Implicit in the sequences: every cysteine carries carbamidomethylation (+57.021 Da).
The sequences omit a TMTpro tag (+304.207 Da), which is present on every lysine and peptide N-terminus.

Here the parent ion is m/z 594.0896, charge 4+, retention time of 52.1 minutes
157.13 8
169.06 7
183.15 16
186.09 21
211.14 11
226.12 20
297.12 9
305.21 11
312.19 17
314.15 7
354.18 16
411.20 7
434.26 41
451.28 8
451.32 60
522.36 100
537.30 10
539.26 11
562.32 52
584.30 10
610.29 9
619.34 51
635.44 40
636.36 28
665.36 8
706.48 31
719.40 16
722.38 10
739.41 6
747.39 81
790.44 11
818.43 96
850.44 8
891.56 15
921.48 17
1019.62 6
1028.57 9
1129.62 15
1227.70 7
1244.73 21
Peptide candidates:
#1 EQGQAPITPQQGQALAK (0.99)
Modifications: only the fixed ones
Calculated monoisotopic mass: 2372.3309 Da
Precursor mass error: -0.7 ppm
Explained intensity: 88%
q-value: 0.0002
Precursor neutral mass: 2372.329 Da
Order not fixed by the main ion series: P6-I7, P9-Q10, G12-Q13
Explained peaks: 183.15 int. PI-CO | 186.09 int. QG | 211.14 int. PI | 226.12 int. PQ | 305.21 tag ion | 312.19 int. PIT | 314.15 int. QGQ | 354.18 int. PQQ | 411.20 int. PQQG | 434.26 b1 | 451.32 y1 | 522.36 y2 | 537.30 int. PITPQ | 539.26 int. PQQGQ | 562.32 b2 | 610.29 int. PQQGQA | 619.34 b3 | 635.44 y3 | 665.36 int. PITPQQ | 706.48 y4 | 719.40 a4 | 747.39 b4 | 790.44 a5 | 818.43 b5 | 891.56 y6 | 1019.62 y7 | 1028.57 b7 | 1129.62 b8 | 1227.70 y9-NH3 | 1244.73 y9

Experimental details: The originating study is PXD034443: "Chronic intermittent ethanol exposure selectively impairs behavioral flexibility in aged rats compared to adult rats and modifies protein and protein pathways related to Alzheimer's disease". Derived from Rattus norvegicus. Protein digestion was performed with trypsin. Instrument: Q Exactive HF.